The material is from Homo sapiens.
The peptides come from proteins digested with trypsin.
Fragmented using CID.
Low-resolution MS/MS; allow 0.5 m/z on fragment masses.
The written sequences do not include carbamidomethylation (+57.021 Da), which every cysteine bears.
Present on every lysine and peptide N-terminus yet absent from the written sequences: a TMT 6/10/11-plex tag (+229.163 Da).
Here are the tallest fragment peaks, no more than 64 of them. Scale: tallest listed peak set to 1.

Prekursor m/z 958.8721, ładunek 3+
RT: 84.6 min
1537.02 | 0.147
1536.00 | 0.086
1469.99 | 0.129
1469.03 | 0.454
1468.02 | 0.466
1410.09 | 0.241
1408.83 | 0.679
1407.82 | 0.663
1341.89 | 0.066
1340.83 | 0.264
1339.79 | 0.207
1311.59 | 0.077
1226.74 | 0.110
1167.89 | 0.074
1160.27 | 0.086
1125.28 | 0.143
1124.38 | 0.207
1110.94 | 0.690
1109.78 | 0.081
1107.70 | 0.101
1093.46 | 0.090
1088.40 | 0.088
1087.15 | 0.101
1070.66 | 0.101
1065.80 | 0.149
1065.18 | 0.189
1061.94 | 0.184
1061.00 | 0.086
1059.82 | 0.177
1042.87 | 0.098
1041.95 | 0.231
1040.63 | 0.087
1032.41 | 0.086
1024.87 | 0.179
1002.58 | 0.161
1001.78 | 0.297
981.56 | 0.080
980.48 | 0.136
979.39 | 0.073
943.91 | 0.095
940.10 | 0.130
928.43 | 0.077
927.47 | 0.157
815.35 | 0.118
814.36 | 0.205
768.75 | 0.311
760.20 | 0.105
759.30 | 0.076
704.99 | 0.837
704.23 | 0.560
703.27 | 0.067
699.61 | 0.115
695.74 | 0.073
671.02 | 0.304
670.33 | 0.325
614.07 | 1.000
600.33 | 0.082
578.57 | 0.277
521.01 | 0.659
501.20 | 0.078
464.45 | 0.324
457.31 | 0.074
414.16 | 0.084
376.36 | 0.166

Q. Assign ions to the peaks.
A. 376.36 (y1); 703.27 (y4); 980.48 (y6); 1093.46 (y7); 1407.82 (y10); 1536.00 (y11); 768.75 (y11++); 501.20 (b3); 600.33 (b4); 699.61 (b5); 814.36 (b6); 927.47 (b7); 1040.63 (b8); 521.01 (b8++); 578.57 (b9++); 1226.74 (b10); 614.07 (b10++); 1339.79 (b11); 670.33 (b11++); 1468.02 (b12); 457.31 (y2-H2O); 759.30 (y11-H2O++); 815.35 (b6 M+1); 928.43 (b7 M+1); 981.56 (y6 M+1); 1408.83 (y10 M+1); 1469.03 (b12 M+1)

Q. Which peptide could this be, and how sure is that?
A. SLAVVDLIDAIQPGCINYDLVK
Reliability: 99%

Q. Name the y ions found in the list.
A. y1, y4, y6, y7, y10 and y11.

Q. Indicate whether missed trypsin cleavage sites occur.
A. No, none.

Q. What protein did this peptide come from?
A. Plastin-3 (PLS3, P13797), residues 552 to 573.